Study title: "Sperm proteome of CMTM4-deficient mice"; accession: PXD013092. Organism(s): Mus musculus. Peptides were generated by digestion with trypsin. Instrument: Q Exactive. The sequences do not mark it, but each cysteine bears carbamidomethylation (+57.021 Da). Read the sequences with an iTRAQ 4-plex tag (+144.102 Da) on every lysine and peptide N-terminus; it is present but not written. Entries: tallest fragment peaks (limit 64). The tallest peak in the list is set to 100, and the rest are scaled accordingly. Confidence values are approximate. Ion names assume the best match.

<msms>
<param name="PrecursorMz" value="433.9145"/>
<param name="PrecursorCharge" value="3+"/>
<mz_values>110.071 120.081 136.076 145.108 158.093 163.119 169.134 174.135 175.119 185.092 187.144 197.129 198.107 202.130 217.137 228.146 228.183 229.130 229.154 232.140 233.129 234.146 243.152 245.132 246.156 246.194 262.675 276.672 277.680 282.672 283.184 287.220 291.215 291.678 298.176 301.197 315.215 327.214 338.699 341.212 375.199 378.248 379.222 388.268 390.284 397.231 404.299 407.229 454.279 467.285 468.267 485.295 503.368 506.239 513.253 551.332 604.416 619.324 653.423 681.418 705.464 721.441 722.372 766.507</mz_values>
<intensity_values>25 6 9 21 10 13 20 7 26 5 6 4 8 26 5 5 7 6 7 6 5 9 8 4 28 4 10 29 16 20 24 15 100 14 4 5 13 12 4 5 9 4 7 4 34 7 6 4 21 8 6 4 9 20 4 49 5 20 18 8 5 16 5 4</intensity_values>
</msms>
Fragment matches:
175.119,y1 +R
246.156,y2 +A
375.199,y3 +E
506.239,y4 +M
619.324,y5 +L
485.295,b3 +RPS
243.152,b3++
291.678,b4++ +P
681.418,b5 +V
341.212,b5++
158.093,y1-NH3
228.146,y2-H2O
229.130,y2-NH3
467.285,b3-H2O
468.267,b3-NH3
234.146,b3-H2O++
282.672,b4-H2O++
653.423,a5
145.108,cleaved tag
Best match: RPSPVLMEAR
Conf.: firm, 99%
Mods: only the fixed ones
Molecular formula: C53[13C]3H98N17[15N]O15S
Theoretical neutral mass: 1298.7251 Da
Precursor error: -2.6 ppm
Matched intensity: 30%
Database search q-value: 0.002
Organism: Mus musculus